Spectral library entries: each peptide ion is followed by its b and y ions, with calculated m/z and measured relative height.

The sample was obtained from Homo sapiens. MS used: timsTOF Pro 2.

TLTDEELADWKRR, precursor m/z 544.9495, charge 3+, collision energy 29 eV
picco 323.2008: 100 y4++
picco 472.7749: 52 y7++
picco 537.2961: 47 y8++
picco 560.2562: 54 b5
picco 601.8174: 32 y9++
picco 645.3943: 47 y4
picco 659.3309: 27 y10++
picco 709.8548: 85 y11++
picco 760.4213: 57 y5
picco 766.3968: 38 y12++
picco 1202.6277: 8 y9

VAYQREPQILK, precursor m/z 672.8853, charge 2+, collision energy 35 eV
picco 260.1969: 60 y2
picco 373.2809: 51 y3
picco 462.2347: 100 b4
picco 501.3395: 14 y4
picco 598.3923: 80 y5
picco 618.3358: 51 b5
picco 727.4349: 60 y6
picco 747.3784: 16 b6
picco 972.4897: 31 b8
picco 1011.5945: 33 y8
picco 1085.5739: 50 b9
picco 1174.6578: 67 y9
picco 1198.6578: 43 b10

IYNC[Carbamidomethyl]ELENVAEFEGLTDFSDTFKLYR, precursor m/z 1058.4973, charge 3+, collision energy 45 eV
picco 451.2664: 47 y3
picco 588.8060: 72 y9++
picco 680.2708: 100 b5
picco 781.8961: 72 y13++
picco 1126.5471: 49 y19++
picco 1135.5088: 42 b9
picco 1312.1317: 58 y22++
picco 1392.6794: 42 y11
picco 1449.1686: 18 y24++

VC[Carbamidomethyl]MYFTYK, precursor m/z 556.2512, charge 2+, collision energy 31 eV
picco 260.1064: 44 b2
picco 310.1761: 57 y2
picco 411.2238: 100 y3
picco 554.2101: 24 b4
picco 558.2922: 31 y4
picco 721.3555: 68 y5
picco 852.3961: 46 y6
picco 1012.4267: 44 y7

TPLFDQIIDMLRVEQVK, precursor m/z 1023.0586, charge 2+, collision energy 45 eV
picco 246.1812: 15 y2
picco 312.1918: 32 b3
picco 374.2398: 37 y3
picco 459.2602: 66 b4
picco 503.2824: 18 y4
picco 574.2872: 100 b5
picco 602.3508: 15 y5
picco 702.3457: 62 b6
picco 758.4519: 47 y6
picco 815.4298: 19 b7
picco 871.5359: 50 y7
picco 1002.5765: 63 y8
picco 1117.6034: 41 y9
picco 1230.6875: 38 y10
picco 1343.7715: 19 y11
picco 1471.8301: 31 y12
picco 1586.8571: 51 y13
picco 1671.8774: 32 b14

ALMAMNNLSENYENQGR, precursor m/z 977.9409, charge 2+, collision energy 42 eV
picco 316.1689: 17 b3
picco 360.1990: 84 y3
picco 387.2061: 92 b4
picco 474.2419: 52 y4
picco 518.2465: 46 b5
picco 603.2845: 38 y5
picco 632.2895: 16 b6
picco 746.3324: 41 b7
picco 766.3478: 35 y6
picco 859.4164: 17 b8
picco 880.3907: 57 y7
picco 946.4485: 16 b9
picco 1009.4333: 36 y8
picco 1096.4653: 94 y9
picco 1189.5341: 17 b11
picco 1209.5494: 87 y10
picco 1323.5924: 33 y11
picco 1437.6353: 100 y12
picco 1568.6758: 17 y13
picco 1639.7129: 83 y14

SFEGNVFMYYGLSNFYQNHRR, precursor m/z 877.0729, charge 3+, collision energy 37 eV
picco 235.1077: 38 b2
picco 421.1718: 41 b4
picco 468.2790: 33 y3
picco 535.2147: 15 b5
picco 567.7812: 53 y8++
picco 634.2831: 44 b6
picco 696.3500: 79 y11++
picco 777.8817: 35 y12++
picco 924.9335: 18 y14++
picco 998.4678: 20 y15++
picco 1048.0020: 17 y16++
picco 1133.5342: 47 y18++
picco 1134.5552: 17 y8
picco 1198.0554: 100 y19++

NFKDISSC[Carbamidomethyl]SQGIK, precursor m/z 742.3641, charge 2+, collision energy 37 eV
picco 262.1186: 46 b2
picco 317.2183: 25 y3
picco 390.2136: 84 b3
picco 445.2769: 21 y4
picco 505.2405: 100 b4
picco 532.3090: 61 y5
picco 618.3246: 73 b5
picco 692.3396: 18 y6
picco 705.3566: 48 b6
picco 779.3716: 88 y7
picco 866.4036: 93 y8
picco 979.4877: 39 y9
picco 1094.5146: 62 y10
picco 1167.5099: 39 b10
picco 1222.6096: 18 y11

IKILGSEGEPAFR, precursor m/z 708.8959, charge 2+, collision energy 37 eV
picco 242.1863: 31 b2
picco 322.1874: 46 y2
picco 355.2704: 66 b3
picco 468.3544: 34 b4
picco 490.2773: 53 y4
picco 525.3759: 38 b5
picco 612.4079: 11 b6
picco 619.3198: 23 y5
picco 676.3413: 48 y6
picco 741.4505: 22 b7
picco 805.3839: 35 y7
picco 892.4159: 14 y8
picco 927.5146: 11 b9
picco 949.4374: 100 y9
picco 1062.5215: 53 y10
picco 1175.6055: 52 y11

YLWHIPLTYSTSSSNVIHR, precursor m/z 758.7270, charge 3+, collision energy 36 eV
picco 277.1547: 30 b2
picco 319.6903: 36 y5++
picco 357.1921: 42 b5++
picco 406.7223: 28 y7++
picco 425.2619: 23 y3
picco 450.2383: 42 y8++
picco 463.2340: 18 b3
picco 500.7621: 29 y9++
picco 512.7844: 56 b8++
picco 524.3303: 10 y4
picco 544.2782: 50 y10++
picco 600.2929: 36 b4
picco 625.8098: 25 y11++
picco 637.8320: 18 b10++
picco 638.3733: 32 y5
picco 676.3337: 34 y12++
picco 713.3770: 43 b5
picco 725.4053: 37 y6
picco 732.8757: 23 y13++
picco 781.4021: 100 y14++
picco 810.4297: 9 b6
picco 812.4373: 49 y7
picco 837.9441: 58 y15++
picco 899.4694: 44 y8
picco 906.4736: 21 y16++
picco 923.5138: 21 b7
picco 1000.5170: 24 y9
picco 1087.5491: 23 y10
picco 1187.6248: 23 b9
picco 1250.6124: 10 y11
picco 1274.6569: 9 b10
picco 1351.6600: 9 y12
picco 1462.7366: 9 b12
picco 1561.7969: 21 y14
picco 1636.8005: 10 b14

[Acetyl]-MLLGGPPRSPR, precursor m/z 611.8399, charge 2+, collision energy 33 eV
picco 272.1717: 100 y2
picco 400.2264: 24 b3
picco 515.3049: 18 y4
picco 611.3221: 21 b6
picco 612.3576: 40 y5
picco 951.5081: 56 b9